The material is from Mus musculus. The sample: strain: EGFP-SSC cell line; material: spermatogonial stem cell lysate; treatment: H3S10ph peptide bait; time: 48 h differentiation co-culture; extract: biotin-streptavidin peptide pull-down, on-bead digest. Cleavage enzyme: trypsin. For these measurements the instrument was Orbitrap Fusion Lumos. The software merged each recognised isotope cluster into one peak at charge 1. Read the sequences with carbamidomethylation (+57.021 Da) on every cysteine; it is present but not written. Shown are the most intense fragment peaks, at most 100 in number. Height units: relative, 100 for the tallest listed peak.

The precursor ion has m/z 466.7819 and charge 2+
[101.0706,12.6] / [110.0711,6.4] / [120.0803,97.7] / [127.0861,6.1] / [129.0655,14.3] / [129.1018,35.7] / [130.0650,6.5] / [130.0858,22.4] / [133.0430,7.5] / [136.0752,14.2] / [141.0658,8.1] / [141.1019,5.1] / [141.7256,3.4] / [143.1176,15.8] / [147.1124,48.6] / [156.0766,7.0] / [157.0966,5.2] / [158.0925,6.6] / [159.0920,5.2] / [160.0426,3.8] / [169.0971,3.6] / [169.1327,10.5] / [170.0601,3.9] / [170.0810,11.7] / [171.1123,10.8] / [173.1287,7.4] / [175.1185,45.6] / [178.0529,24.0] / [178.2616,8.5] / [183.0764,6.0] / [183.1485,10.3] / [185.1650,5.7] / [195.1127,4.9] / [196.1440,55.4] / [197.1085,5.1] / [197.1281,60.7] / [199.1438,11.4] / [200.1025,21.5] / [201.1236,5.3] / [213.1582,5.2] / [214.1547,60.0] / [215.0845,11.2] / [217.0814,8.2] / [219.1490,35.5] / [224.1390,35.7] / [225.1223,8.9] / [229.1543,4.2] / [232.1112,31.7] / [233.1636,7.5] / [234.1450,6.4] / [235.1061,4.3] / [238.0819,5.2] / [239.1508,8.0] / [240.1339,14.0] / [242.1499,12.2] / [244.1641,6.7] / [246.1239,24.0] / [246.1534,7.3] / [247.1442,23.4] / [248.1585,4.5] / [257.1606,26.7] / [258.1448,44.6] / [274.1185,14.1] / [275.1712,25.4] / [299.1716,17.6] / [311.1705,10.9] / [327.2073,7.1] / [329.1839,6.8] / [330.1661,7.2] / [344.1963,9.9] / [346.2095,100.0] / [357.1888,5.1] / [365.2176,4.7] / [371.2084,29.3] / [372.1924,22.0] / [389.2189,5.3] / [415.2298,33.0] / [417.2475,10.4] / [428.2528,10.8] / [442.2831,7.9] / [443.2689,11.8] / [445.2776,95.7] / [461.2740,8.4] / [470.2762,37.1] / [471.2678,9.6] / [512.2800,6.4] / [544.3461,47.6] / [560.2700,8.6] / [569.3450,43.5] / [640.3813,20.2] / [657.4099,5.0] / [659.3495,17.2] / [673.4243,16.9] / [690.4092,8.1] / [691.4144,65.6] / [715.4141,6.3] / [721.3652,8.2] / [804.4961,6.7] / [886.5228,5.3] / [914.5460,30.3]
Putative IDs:
#1 QLFVVAQK	99%
Modifications: none
Monoisotopic mass: 931.5491 Da
Matched intensity: 58%
Bonds covered: 7 of 7
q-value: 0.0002
Organism: Mus musculus
Order not shown by the fragments: none
Peak identities:
- a1+, 101.0706
- immonium F, 120.0803
- y1-H2O+, 129.1018
- y1-NH3+, 130.0858
- int VA-CO, 143.1176
- y1+, 147.1124
- int VA, 171.1123
- int VV, 199.1438
- int AQ, 200.1025
- a2+, 214.1547
- int FV-CO, 219.1490
- b2-H2O+, 224.1390
- b2-NH3+, 225.1223
- b2+, 242.1499
- int FV, 247.1442
- y2-H2O+, 257.1606
- y2-NH3+, 258.1448
- y2+, 275.1712
- int VAQ, 299.1716
- y3-NH3+, 329.1839
- y3+, 346.2095
- b3-H2O+, 371.2084
- b3-NH3+, 372.1924
- b3+, 389.2189
- int FVVA, 417.2475
- y4-NH3+, 428.2528
- y4+, 445.2776
- b4-H2O+, 470.2762
- y5+, 544.3461
- b5-H2O+, 569.3450
- b6-H2O+, 640.3813
- y6+, 691.4144
- y7+, 804.4961